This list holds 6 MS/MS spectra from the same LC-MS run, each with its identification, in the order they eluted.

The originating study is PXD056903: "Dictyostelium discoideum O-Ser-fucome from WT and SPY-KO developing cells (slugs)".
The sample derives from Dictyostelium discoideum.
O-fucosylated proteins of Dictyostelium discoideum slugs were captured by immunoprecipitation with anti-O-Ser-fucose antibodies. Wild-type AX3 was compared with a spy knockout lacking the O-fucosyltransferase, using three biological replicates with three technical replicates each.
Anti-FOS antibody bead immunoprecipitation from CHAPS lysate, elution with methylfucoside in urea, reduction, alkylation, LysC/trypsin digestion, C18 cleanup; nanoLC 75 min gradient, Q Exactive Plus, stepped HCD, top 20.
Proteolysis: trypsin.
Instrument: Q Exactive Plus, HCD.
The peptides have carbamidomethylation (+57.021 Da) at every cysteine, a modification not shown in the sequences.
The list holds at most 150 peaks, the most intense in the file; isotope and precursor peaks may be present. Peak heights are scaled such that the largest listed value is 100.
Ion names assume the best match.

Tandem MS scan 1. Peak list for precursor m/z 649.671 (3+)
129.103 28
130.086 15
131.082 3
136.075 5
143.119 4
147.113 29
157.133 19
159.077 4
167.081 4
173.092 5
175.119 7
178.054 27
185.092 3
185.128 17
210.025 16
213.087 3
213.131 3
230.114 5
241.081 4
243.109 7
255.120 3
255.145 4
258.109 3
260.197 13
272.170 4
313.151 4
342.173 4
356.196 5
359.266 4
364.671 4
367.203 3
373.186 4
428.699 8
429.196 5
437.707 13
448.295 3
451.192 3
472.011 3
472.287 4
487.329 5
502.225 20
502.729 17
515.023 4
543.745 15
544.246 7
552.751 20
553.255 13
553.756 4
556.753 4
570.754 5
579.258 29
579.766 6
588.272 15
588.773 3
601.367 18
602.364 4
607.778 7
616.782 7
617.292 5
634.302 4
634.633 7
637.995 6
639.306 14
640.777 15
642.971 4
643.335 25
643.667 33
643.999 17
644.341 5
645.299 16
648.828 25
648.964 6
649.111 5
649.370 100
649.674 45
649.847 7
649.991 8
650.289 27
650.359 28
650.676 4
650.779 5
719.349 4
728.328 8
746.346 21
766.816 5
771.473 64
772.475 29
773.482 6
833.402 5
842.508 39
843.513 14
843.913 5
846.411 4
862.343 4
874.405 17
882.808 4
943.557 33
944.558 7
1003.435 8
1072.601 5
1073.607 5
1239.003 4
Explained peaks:
147.113: y1
260.197: y2
359.266: y3
487.329: y4
601.367: y5
771.473: y7
842.508: y8
943.557: y9
472.287: y9++
1072.601: y10
159.077: b2
645.299: b6
746.346: b7
874.405: b8
437.707: b8++
1003.435: b9
502.225: b9++
552.751: b10++
588.272: b11++
616.782: b12++
843.913: b16++
129.103: y1-H2O
130.086: y1-NH3
728.328: b7-H2O
364.671: b7-H2O++
428.699: b8-H2O++
543.745: b10-H2O++
579.258: b11-H2O++
607.778: b12-H2O++
131.082: a2
846.411: a8
643.335: parent-H2O+++
643.667: parent-NH3+++
173.092: int(TA)
230.114: int(TQ)
243.109: int(NQ)
258.109: int(QE)
356.196: int(LNQ)
502.729: b9++ M+1
544.246: b10-H2O++ M+1
553.255: b10++ M+1
553.756: b10++ M+2
588.773: b11++ M+1
643.999: parent-NH3+++ M+1
772.475: y7 M+1
773.482: y7 M+2
843.513: y8 M+1
944.558: y9 M+1
1073.607: y10 M+1
Hits:
* TGSRNETQETAGLNQVLK selected as M+1	0.99

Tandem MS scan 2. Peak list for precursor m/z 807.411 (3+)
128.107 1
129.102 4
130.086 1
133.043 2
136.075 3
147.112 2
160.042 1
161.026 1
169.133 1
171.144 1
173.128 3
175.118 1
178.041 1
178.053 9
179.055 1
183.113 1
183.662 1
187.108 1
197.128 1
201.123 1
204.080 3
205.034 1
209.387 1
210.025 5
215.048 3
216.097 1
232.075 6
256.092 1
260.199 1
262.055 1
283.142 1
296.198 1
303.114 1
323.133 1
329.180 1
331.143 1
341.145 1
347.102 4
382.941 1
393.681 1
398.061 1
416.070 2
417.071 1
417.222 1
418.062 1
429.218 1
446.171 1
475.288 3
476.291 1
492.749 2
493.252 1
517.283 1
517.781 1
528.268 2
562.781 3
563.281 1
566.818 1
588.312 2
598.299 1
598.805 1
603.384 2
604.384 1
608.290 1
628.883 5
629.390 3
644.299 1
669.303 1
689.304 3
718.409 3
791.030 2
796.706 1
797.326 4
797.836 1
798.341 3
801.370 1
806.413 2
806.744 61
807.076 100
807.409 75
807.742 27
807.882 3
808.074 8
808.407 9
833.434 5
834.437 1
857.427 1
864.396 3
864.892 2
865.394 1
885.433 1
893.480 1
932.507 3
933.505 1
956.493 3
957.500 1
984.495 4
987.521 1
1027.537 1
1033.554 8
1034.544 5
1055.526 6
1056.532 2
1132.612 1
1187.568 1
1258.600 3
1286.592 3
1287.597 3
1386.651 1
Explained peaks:
147.112: y1
260.199: y2
475.288: y4
603.384: y5
718.409: y6
833.434: y7
417.222: y7++
932.507: y8
1033.554: y9
517.283: y9++
1132.612: y10
566.818: y10++
232.075: b2
347.102: b3
446.171: b4
689.304: b6
393.681: b7++
885.433: b8
984.495: b9
492.749: b9++
1055.526: b10
528.268: b10++
608.290: b11++
1286.592: b12
129.102: y1-H2O
130.086: y1-NH3
204.080: a2
857.427: a8
956.493: a9
1027.537: a10
1258.600: a12
806.744: parent+++
169.133: int(PV-CO)
173.128: int(VT-CO)
183.113: int(VT-H2O)
187.108: int(VS)
197.128: int(PV)
201.123: int(VT)
216.097: int(SQ)
296.198: int(PVV)
303.114: int(ACA)
329.180: int(SQL)
331.143: int(VAC)
598.299: int(PVVACA)
133.043: immonium C(cam)
476.291: y4 M+1
493.252: b9++ M+1
517.781: y9++ M+1
604.384: y5 M+1
807.076: parent+++ M+1
807.409: parent+++ M+2
807.742: parent+++ M+3
834.437: y7 M+1
933.505: y8 M+1
957.500: a9 M+1
1056.532: b10 M+1
1287.597: b12 M+1
Hits:
* ACDVSRPVVACAVTVDDKSQLK selected as M+2	0.99

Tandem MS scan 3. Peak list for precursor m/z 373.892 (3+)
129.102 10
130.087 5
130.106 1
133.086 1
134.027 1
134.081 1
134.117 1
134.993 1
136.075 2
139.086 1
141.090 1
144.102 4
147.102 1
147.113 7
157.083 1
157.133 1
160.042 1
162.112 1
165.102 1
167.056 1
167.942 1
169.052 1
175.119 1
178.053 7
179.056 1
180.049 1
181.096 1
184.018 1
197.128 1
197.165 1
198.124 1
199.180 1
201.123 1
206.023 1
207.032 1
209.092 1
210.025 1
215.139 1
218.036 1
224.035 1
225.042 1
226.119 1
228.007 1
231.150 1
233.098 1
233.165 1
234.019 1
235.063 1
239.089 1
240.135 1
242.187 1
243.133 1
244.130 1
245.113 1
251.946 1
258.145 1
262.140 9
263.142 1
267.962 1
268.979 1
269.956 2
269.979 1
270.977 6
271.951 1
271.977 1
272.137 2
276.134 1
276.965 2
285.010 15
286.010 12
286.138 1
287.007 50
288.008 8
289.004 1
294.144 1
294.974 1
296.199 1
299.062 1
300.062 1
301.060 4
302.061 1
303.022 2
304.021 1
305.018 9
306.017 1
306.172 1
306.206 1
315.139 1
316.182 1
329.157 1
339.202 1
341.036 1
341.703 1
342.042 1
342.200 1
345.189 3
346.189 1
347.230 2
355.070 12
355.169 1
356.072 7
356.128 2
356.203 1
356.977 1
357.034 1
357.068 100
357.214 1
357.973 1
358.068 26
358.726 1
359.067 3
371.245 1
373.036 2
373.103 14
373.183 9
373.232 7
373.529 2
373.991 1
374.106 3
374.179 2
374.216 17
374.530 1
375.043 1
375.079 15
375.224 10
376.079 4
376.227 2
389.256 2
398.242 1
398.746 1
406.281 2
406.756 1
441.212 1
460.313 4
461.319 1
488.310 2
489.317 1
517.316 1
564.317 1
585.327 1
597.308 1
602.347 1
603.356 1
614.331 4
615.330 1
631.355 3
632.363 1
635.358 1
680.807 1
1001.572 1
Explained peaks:
147.113: y1
262.140: y2
488.310: y4
602.347: y5
242.187: b2
389.256: b3
517.316: b4
631.355: b5
316.182: b5++
129.102: y1-H2O
130.087: y1-NH3
244.130: y2-H2O
245.113: y2-NH3
357.214: y3-H2O
585.327: y5-NH3
371.245: b3-H2O
614.331: b5-NH3
489.317: a4
130.106: y1-H2O M+1
263.142: y2 M+1
603.356: y5 M+1
615.330: b5-NH3 M+1
632.363: b5 M+1
Hits:
* KIFQNLLDK selected as M+1	0.85

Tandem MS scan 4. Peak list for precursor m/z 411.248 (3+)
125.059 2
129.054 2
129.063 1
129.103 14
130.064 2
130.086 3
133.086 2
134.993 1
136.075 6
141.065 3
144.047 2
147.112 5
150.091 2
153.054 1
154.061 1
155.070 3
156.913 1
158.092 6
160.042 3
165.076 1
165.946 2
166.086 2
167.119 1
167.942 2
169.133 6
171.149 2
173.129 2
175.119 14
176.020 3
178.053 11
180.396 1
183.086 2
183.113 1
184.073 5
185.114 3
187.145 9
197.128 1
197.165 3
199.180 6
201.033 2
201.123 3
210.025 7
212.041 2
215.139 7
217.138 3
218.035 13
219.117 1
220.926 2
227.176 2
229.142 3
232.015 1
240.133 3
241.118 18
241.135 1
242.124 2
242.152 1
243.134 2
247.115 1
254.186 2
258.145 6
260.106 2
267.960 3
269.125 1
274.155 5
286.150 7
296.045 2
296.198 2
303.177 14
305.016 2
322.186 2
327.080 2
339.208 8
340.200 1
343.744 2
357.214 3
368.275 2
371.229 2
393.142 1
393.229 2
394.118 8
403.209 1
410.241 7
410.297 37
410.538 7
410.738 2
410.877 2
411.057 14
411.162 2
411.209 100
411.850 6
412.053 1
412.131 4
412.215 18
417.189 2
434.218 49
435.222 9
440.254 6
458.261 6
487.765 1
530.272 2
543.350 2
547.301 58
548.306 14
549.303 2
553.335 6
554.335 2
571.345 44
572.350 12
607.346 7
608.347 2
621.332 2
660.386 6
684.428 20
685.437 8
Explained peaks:
175.119: y1
303.177: y2
434.218: y3
547.301: y4
274.155: y4++
660.386: y5
258.145: b2
357.214: b3
458.261: b4
571.345: b5
684.428: b6
158.092: y1-NH3
286.150: y2-NH3
417.189: y3-NH3
530.272: y4-NH3
322.186: y5-NH3++
240.133: b2-H2O
241.118: b2-NH3
440.254: b4-H2O
553.335: b5-H2O
543.350: a5
173.129: int(VT-CO)
183.113: int(VT-H2O)
187.145: int(TL-CO)
197.128: int(TL-H2O)
199.180: int(LI-CO)
201.123: int(VT)
215.139: int(TL)
227.176: int(LI)
260.106: int(MQ)
241.135: b2-H2O M+1
435.222: y3 M+1
548.306: y4 M+1
554.335: b5-H2O M+1
572.350: b5 M+1
685.437: b6 M+1
Hits:
* KEVTLILMQR selected as M+1	0.99

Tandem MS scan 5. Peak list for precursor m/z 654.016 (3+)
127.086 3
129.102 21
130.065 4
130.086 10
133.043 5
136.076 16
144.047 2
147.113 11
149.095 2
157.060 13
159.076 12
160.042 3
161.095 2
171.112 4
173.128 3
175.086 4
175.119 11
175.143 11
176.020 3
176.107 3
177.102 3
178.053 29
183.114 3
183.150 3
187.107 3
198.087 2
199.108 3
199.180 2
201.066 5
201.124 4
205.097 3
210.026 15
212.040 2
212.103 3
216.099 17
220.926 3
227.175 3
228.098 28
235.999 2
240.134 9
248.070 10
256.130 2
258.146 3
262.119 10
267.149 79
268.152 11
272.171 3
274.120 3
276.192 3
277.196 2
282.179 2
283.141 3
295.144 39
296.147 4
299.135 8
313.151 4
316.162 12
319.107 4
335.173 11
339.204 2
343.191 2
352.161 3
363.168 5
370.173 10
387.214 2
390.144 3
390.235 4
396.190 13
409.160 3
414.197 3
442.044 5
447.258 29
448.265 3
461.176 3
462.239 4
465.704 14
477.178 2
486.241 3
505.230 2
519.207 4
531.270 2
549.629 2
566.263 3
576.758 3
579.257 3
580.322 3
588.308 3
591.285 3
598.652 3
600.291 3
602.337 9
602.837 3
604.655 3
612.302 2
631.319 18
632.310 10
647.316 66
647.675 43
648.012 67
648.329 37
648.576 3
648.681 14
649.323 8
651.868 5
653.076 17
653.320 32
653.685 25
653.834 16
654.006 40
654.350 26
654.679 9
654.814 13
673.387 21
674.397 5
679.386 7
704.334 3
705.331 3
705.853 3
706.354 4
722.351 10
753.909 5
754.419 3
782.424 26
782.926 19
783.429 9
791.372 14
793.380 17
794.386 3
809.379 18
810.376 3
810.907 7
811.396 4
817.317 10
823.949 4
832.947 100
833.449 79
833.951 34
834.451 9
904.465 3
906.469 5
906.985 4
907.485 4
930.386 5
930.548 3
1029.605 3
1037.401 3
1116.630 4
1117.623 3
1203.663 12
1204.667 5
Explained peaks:
147.113: y1
673.387: y6
1029.605: y9
1116.630: y10
1203.663: y11
602.337: y11++
651.868: y12++
753.909: y14++
782.424: y15++
832.947: y16++
604.655: y17+++
295.144: b2
396.190: b3
129.102: y1-H2O
130.086: y1-NH3
823.949: y16-H2O++
267.149: a2
647.675: parent-H2O+++
648.012: parent-NH3+++
653.685: parent+++
159.076: int(TG)
171.112: int(PT-CO)
177.102: int(GF-CO)
187.107: int(VS)
198.087: int(TN-H2O)
199.108: int(PT)
205.097: int(GF)
216.099: int(TN)
240.134: int(EK-H2O)
258.146: int(EK)
262.119: int(GGF)
313.151: int(PTN)
363.168: int(FTGG)
414.197: int(PTNT)
268.152: a2 M+1
296.147: b2 M+1
602.837: y11++ M+1
782.926: y15++ M+1
783.429: y15++ M+2
833.449: y16++ M+1
833.951: y16++ M+2
834.451: y16++ M+3
1204.667: y11 M+1
Hits:
* FFTGGFVSSVEKPTNTLK selected as M+1	0.99

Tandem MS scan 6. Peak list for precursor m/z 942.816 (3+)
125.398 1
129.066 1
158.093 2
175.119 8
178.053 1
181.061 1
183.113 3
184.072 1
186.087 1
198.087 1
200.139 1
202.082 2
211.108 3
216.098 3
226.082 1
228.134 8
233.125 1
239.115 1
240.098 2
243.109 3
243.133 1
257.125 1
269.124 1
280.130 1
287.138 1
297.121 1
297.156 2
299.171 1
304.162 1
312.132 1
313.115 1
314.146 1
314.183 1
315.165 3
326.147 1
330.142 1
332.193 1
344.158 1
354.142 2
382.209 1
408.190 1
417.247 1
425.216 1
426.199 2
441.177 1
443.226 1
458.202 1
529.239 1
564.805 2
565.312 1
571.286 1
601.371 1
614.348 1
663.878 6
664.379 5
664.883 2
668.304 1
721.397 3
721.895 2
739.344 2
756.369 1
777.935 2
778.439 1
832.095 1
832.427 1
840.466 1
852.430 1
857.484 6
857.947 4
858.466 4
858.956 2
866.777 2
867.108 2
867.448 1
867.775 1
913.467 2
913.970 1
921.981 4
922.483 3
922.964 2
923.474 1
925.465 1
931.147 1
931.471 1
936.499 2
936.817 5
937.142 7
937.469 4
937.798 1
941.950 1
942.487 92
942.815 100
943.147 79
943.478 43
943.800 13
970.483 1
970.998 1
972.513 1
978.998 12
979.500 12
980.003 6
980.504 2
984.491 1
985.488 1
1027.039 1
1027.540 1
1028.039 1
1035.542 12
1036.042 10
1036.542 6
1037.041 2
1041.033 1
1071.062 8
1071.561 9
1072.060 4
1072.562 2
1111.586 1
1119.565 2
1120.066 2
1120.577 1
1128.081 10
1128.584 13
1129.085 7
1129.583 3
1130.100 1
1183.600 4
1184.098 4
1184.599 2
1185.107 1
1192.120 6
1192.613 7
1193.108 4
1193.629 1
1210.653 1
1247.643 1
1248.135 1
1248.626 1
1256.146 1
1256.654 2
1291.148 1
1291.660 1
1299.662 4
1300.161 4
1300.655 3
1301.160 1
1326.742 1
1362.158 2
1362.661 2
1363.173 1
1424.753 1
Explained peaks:
175.119: y1
304.162: y2
417.247: y3
601.371: y5
857.484: y7
972.513: y8
564.805: y9++
614.348: y10++
1326.742: y11
663.878: y11++
721.397: y12++
777.935: y13++
857.947: y14++
921.981: y15++
978.998: y16++
1035.542: y17++
1071.062: y18++
1128.081: y19++
1192.120: y20++
1256.146: y21++
1299.662: y22++
866.777: y22+++
228.134: b2
315.165: b3
443.226: b4
571.286: b5
756.369: b7
158.093: y1-NH3
287.138: y2-NH3
840.466: y7-NH3
1111.586: y9-NH3
1210.653: y10-NH3
1424.753: y12-NH3
913.467: y15-NH3++
970.483: y16-NH3++
1027.039: y17-NH3++
1119.565: y19-NH3++
1183.600: y20-NH3++
1247.643: y21-NH3++
1291.148: y22-NH3++
211.108: b2-NH3
297.156: b3-H2O
425.216: b4-H2O
426.199: b4-NH3
668.304: b6-NH3
739.344: b7-NH3
852.430: b8-NH3
200.139: a2
936.817: parent-NH3+++
942.487: parent+++
184.072: int(NS-H2O)
186.087: int(NA)
198.087: int(SQ-H2O)
202.082: int(NS)
216.098: int(SQ)
243.109: int(QN)
243.133: int(LE)
257.125: int(QQ)
299.171: int(NAL)
312.132: int(NSQ-H2O)
314.146: int(QNA)
326.147: int(SQQ-H2O)
330.142: int(NSQ)
344.158: int(SQQ)
458.202: int(NSQQ)
664.379: y11++ M+1
664.883: y11++ M+2
721.895: y12++ M+1
778.439: y13++ M+1
867.108: y22+++ M+1
867.448: y22+++ M+2
867.775: y22+++ M+3
913.970: y15-NH3++ M+1
922.483: y15++ M+1
942.815: parent+++ M+1
943.147: parent+++ M+2
943.478: parent+++ M+3
979.500: y16++ M+1
980.003: y16++ M+2
980.504: y16++ M+3
1027.540: y17-NH3++ M+1
1028.039: y17-NH3++ M+2
1036.042: y17++ M+1
1036.542: y17++ M+2
1037.041: y17++ M+3
1071.561: y18++ M+1
1072.060: y18++ M+2
1072.562: y18++ M+3
1120.066: y19-NH3++ M+1
1120.577: y19-NH3++ M+2
1128.584: y19++ M+1
1129.085: y19++ M+2
1129.583: y19++ M+3
1184.098: y20-NH3++ M+1
1184.599: y20-NH3++ M+2
1185.107: y20-NH3++ M+3
1192.613: y20++ M+1
1193.108: y20++ M+2
1248.135: y21-NH3++ M+1
1248.626: y21-NH3++ M+2
1256.654: y21++ M+1
1291.660: y22-NH3++ M+1
1300.161: y22++ M+1
1300.655: y22++ M+2
1301.160: y22++ M+3
Hits:
* LNSQQNALNQCIDVVRDQQALLER selected as M+1	0.99